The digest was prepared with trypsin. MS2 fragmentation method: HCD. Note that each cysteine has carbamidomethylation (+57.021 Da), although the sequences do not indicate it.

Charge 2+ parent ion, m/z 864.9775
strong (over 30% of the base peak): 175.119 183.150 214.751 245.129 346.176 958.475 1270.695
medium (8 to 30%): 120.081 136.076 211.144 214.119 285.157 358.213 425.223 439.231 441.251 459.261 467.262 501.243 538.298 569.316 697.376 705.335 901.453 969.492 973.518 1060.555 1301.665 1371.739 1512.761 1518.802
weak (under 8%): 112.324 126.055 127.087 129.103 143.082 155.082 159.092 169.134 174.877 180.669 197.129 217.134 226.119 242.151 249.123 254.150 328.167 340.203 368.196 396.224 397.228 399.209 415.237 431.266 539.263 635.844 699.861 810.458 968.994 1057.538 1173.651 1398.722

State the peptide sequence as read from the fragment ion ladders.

Precursor m/z 864.9775 at 2+ works out to 1727.940 Da neutral mass.

y series, read from the C-terminus, beginning at water plus a proton (19.018):
y1 175.119: +156.101 = R
y3 399.209: +224.090 = a mass that would fit H + S
y5 569.316: +170.107 = a mass that would fit A + V, or G + L/I
y6 697.376: +128.060 = Q
y7 810.458: +113.082 = L/I
y8 973.518: +163.060 = Y
y9 1060.555: +87.037 = S
y10 1173.651: +113.096 = L/I
y11 1270.695: +97.044 = P
y12 1371.739: +101.044 = T
y13 1518.802: +147.063 = F
From: last y ion; to: whole peptide (MH+); difference: 210.15 = a mass that would fit L/I + P

b series | from N-terminus | start H+ (1.007):
b2 211.144: +210.137 = a mass that would fit L/I + P
b3 358.213: +147.069 = F
b4 459.261: +101.048 = T

Result: <210.137>FTPLSYLQ<170.107><224.090>R, incomplete where a mass is shown. Leu and Ile weigh the same, so both are written L.

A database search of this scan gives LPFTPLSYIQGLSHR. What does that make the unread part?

Gap 210.137 -> LP (210.137)
Gap 170.107 -> GL (170.106)
Gap 224.090 -> SH (224.091)
Its calculated mass is 1727.936 Da, and the precursor gives 1727.940.

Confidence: 99%
Peak identities: 120.081 = Imm-F, 136.076 = Imm-Y, 175.119 = y1, 183.150 = a2, 211.144 = b2, 217.134 = int(PF-CO), 242.151 = int(IQ), 245.129 = int(PF), 249.123 = int(FT), 328.167 = int(PFT-H2O), 340.203 = b3-H2O, 346.176 = int(PFT), 358.213 = b3, 399.209 = y3, 431.266 = a4, 441.251 = b4-H2O, 459.261 = b4, 538.298 = b5-H2O, 569.316 = y5, 635.844 = y11++, 697.376 = y6, 810.458 = y7, 973.518 = y8, 1060.555 = y9, 1173.651 = y10, 1270.695 = y11, 1371.739 = y12, 1518.802 = y13